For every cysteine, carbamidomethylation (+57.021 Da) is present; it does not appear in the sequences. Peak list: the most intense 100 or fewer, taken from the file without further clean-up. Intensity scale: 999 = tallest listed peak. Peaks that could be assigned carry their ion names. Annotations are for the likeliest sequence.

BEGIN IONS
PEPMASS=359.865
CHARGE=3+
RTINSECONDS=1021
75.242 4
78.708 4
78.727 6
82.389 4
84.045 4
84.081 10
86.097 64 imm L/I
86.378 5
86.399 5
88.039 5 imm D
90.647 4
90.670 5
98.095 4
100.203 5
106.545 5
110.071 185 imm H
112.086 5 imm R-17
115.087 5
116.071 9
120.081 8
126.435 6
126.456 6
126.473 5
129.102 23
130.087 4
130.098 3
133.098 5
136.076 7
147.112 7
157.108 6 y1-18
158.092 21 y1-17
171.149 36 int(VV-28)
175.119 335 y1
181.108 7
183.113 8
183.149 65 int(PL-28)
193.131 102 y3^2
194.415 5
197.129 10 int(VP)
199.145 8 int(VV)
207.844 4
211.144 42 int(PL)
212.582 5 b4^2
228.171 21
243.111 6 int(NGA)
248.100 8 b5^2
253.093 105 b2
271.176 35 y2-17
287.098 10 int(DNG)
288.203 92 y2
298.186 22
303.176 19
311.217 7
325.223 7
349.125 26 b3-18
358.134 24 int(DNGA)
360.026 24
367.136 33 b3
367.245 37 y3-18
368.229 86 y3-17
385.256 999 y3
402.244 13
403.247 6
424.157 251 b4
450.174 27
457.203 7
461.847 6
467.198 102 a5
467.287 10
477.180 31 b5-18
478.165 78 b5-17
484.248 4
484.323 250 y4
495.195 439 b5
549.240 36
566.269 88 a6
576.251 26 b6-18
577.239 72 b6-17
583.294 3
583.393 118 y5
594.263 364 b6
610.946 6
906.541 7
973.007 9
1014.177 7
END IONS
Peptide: HDNGAVVPLR (prob. 0.99)
Elemental formula: C46H76N16O14 | Calculated mass: 1076.5727 Da | Bonds covered: 8 of 9 | Species: Sordaria macrospora

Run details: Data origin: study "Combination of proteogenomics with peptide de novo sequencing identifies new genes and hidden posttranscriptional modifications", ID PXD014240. Source species: Sordaria macrospora. Conditions of this sample: strain: R19027 (wild type); genotype: wild type; genome: PRJNA391581; material: mycelium; time: 7 days; medium: BMM liquid medium; method: trypsin digestion, pH 8. The protease here was trypsin.